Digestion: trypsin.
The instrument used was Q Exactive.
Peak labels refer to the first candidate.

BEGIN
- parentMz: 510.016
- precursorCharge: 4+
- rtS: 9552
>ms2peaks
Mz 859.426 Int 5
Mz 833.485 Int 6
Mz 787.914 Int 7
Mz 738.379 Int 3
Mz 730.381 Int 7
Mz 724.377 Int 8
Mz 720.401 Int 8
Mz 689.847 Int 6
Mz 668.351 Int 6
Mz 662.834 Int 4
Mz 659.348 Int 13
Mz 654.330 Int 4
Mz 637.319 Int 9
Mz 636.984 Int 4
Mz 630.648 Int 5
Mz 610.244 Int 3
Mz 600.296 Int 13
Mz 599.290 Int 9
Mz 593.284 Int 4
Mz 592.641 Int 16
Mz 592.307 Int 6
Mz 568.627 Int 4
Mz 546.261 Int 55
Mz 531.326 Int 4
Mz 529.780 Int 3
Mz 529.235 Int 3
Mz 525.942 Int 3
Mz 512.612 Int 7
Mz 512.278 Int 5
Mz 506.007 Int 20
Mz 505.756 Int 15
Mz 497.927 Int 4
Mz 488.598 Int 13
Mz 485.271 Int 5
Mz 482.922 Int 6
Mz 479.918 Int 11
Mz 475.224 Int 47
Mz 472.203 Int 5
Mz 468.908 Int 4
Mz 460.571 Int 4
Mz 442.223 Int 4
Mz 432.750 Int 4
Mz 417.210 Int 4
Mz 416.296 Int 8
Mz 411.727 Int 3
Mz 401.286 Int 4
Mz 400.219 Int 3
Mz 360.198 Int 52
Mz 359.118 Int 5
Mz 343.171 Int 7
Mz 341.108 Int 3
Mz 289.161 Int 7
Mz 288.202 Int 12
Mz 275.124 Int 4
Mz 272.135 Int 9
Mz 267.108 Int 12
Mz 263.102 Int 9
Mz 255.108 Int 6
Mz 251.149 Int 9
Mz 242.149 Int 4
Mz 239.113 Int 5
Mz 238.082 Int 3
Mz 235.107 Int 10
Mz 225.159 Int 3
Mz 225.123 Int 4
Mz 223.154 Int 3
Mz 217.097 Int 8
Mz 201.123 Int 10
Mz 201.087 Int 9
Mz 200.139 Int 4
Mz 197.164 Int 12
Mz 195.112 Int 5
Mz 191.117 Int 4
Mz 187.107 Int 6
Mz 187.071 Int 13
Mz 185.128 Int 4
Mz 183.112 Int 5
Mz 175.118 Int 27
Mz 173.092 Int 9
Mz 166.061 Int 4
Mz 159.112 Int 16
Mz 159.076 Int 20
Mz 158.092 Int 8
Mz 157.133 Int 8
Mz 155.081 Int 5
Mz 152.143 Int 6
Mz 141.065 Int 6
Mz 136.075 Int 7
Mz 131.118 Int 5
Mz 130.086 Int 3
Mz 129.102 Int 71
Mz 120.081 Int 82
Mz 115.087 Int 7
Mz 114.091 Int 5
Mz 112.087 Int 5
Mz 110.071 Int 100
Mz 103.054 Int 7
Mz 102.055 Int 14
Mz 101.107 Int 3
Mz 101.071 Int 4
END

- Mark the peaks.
  - Q immonium, 101.071
- a1, 101.107
- E immonium, 102.055
- H immonium, 110.071
- R-17 immonium, 112.087
- int(AL-28), 157.133
- y1-17, 158.092
- int(AD-28), 159.076
- int(EA-28), 173.092
- y1, 175.118
- int(AL), 185.128
- int(AD), 187.071
- int(AK), 200.139
- int(EA), 201.087
- int(LH-28), 223.154
- b2-17, 225.159
- int(HE-28), 239.113
- int(LQ), 242.149
- int(LH), 251.149
- int(HE), 267.108
- y2-17, 272.135
- y2, 289.161
- y3-17, 343.171
- int(QDD), 359.118
- y3, 360.198
- int(AKEA), 400.219
- b7-17^2, 417.210
- y12^3, 442.223
- int(LQDD), 472.203
- y4, 475.224
- y13^3, 479.918
- b4, 485.271
- b13^3, 497.927
- precursor-17^4, 505.756
- precursor-17^4+i, 506.007
- y5-17, 529.235
- y10^2, 529.780
- y5, 546.261
- y16^3, 599.290
- b5, 600.296
- y17^3, 636.984
- y17^3+i, 637.319
- b11^2, 654.330
- y6, 659.348
- y12^2, 662.834
- b12^2, 689.847
- y7, 730.381
- y8, 859.426

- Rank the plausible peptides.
  KLQDDLHEAKEALADANR (prob. 0.99)

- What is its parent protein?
  Paramyosin (Q01202), residues 436 to 453; the same sequence is also encoded elsewhere (other genes: 2).

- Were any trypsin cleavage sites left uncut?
  Missed cleavages: 2; C-terminal to K1 and K10.